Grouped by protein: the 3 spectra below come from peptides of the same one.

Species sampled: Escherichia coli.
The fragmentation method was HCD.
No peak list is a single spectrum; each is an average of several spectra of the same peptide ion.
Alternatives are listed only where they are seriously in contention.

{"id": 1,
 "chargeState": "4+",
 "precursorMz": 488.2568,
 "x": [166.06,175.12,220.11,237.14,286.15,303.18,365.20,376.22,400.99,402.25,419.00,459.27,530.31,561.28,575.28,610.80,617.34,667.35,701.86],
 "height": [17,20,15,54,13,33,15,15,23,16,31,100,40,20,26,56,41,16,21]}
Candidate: VHQGYDHRGVALSAGVQR - 99%
Peak identities: {"y1 +R": 175.12, "y2 +Q": 303.18, "y3 +V": 402.25, "y4 +G": 459.27, "y5 +A": 530.31, "y6 +S": 617.34, "b2 +VH": 237.14, "b3 +Q": 365.20, "b10++": 575.28, "b11++ +A": 610.80, "b12++ +L": 667.35, "y2-NH3": 286.15, "b13-H2O++": 701.86}

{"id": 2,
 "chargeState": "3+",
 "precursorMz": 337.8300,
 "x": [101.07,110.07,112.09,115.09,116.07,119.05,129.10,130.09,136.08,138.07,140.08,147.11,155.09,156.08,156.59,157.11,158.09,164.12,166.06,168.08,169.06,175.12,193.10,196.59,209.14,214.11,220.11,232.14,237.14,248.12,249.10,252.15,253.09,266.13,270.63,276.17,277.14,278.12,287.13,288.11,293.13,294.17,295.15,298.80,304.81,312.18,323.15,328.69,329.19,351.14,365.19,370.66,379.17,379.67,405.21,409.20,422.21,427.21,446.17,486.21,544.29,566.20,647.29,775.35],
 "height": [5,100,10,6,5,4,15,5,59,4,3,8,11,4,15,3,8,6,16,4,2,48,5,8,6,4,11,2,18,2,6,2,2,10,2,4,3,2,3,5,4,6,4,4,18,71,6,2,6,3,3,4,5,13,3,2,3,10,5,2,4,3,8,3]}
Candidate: VHQGYDHR - 99%
Peak identities: {"y1 +R": 175.12, "y2 +H": 312.18, "y2++": 156.59, "y3 +D": 427.21, "y3++": 214.11, "y5 +GY": 647.29, "y6 +Q": 775.35, "y7+++ +H": 304.81, "b2 +VH": 237.14, "b3 +Q": 365.19, "b4 +G": 422.21, "y1-H2O": 157.11, "y1-NH3": 158.09, "y2-H2O": 294.17, "y2-NH3": 295.15, "y3-H2O": 409.20, "y4-NH3++": 287.13, "y6-H2O++": 379.17, "y6-NH3++": 379.67, "a2": 209.14, "int DH": 253.09, "int HQ": 266.13, "int HQG": 323.15, "int HQGY": 486.21, "immonium Q": 101.07, "immonium H": 110.07, "immonium R-NH3": 112.09, "immonium Y": 136.08}

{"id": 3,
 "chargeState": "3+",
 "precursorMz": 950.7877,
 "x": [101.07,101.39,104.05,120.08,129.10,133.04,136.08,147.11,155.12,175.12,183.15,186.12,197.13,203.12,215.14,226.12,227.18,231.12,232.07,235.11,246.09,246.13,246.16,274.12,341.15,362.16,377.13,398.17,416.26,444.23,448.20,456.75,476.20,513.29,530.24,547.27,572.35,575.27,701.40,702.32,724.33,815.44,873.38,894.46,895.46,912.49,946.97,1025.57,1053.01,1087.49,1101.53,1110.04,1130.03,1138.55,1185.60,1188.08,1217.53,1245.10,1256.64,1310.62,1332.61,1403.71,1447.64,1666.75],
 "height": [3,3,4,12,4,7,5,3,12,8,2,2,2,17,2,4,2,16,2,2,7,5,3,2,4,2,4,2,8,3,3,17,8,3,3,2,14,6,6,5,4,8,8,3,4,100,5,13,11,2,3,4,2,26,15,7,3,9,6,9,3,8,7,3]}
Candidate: VMMNVGNPDRAFDFAC[+57.0215]LPNEGVGLAR - 99%
Peak identities: {"y1 +R": 175.12, "y2 +A": 246.16, "y4 +GL": 416.26, "y6 +GV": 572.35, "y7 +E": 701.40, "y8 +N": 815.44, "y9 +P": 912.49, "y9++": 456.75, "y10 +L": 1025.57, "y10++": 513.29, "y11 +C[+57.0215]": 1185.60, "y12 +A": 1256.64, "y13 +F": 1403.71, "y17++": 946.97, "y19++ +PD": 1053.01, "y20++ +N": 1110.04, "y21++ +G": 1138.55, "y22++ +V": 1188.08, "y23++ +N": 1245.10, "y24++ +M": 1310.62, "b2 +VM": 231.12, "b3 +M": 362.16, "b4 +N": 476.20, "b5 +V": 575.27, "b12": 1332.61, "b13 +D": 1447.64, "b13++": 724.33, "y9-NH3": 895.46, "y21-NH3++": 1130.03, "a2": 203.12, "a4": 448.20, "a5": 547.27, "int AC[+57.0215]": 232.07, "int MN": 246.09, "int C[+57.0215]L-CO": 246.13, "int C[+57.0215]L": 274.12, "int PNE": 341.15, "int MMN": 377.13, "int PNEG": 398.17, "int PDRAFD": 702.32, "immonium M": 104.05, "immonium F": 120.08, "immonium C(cam)": 133.04}

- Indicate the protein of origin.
  Phosphoenolpyruvate synthase (ppsA, P23538).

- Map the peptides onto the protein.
  VHQGYDHR (177-184), VHQGYDHRGVALSAGVQR (177-194), VMMNVGNPDRAFDFACLPNEGVGLAR (486-511).

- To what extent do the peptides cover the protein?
  44/792 residues (6%).